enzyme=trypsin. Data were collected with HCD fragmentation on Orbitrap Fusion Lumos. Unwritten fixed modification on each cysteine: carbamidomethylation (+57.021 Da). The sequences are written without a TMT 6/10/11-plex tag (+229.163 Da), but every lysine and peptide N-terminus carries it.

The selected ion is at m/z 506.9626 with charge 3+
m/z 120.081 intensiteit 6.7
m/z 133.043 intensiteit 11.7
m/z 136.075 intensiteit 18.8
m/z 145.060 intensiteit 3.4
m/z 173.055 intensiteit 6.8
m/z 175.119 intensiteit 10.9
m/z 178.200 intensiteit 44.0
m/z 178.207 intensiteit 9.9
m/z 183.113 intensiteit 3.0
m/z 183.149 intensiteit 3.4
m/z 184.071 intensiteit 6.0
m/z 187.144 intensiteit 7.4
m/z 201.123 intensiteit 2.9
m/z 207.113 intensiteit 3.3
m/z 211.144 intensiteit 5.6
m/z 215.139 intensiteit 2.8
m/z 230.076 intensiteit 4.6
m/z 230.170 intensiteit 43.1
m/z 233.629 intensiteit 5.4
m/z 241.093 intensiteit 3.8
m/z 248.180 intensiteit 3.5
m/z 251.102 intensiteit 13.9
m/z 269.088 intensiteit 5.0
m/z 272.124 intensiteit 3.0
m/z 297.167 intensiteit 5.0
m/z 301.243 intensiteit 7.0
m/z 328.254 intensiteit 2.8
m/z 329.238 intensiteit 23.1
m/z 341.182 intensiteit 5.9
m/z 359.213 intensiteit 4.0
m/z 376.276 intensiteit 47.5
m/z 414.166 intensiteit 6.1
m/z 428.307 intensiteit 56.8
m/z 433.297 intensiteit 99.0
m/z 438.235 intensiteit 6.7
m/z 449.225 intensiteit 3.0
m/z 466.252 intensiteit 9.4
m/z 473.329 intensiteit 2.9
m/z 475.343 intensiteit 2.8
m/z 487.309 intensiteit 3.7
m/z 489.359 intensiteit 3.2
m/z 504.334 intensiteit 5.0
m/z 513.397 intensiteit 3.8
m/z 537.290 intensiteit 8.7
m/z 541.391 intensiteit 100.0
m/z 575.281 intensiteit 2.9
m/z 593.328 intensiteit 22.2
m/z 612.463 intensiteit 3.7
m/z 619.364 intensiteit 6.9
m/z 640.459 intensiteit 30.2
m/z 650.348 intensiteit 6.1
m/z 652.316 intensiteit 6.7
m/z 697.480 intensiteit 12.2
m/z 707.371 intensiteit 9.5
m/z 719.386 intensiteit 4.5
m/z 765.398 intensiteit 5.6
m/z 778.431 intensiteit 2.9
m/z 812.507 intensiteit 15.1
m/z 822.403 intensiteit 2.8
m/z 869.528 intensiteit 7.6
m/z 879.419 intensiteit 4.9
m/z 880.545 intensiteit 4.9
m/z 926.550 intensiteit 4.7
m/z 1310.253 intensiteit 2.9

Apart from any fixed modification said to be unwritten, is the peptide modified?
No modification to report.

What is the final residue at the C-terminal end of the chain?
That is lysine (K).

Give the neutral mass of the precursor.
Neutral mass = 3 × (m/z − 1.00728) = 1517.866 Da.

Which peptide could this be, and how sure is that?
  VVLVGDGGCGK [confident]

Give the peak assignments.
133.043 -> imm. C(cam) | 145.060 -> int GD-CO | 173.055 -> int GD | 230.076 -> int GDG | 230.170 -> tag ion | 272.124 -> int VGD | 297.167 -> y3++ | 301.243 -> a1+ | 329.238 -> b1+ | 376.276 -> y1+ | 428.307 -> b2+ | 433.297 -> y2+ | 513.397 -> a3+ | 541.391 -> b3+ | 593.328 -> y3+ | 612.463 -> a4+ | 640.459 -> b4+ | 650.348 -> y4+ | 697.480 -> b5+ | 707.371 -> y5+ | 812.507 -> b6+ | 822.403 -> y6+ | 869.528 -> b7+ | 879.419 -> y7+ | 926.550 -> b8+

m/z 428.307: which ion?
Assignment for m/z 428.307: b2+, i.e. the first 2 residues (VV), charge 1+.

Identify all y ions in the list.
y1, y2, y3, y4, y5, y6 and y7.

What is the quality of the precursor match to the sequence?
By calculation the m/z is 506.9620, which means an error of +1.2 ppm.

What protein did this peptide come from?
Rho-related GTP-binding protein RhoD (Rhod, P97348), residues 20 to 30.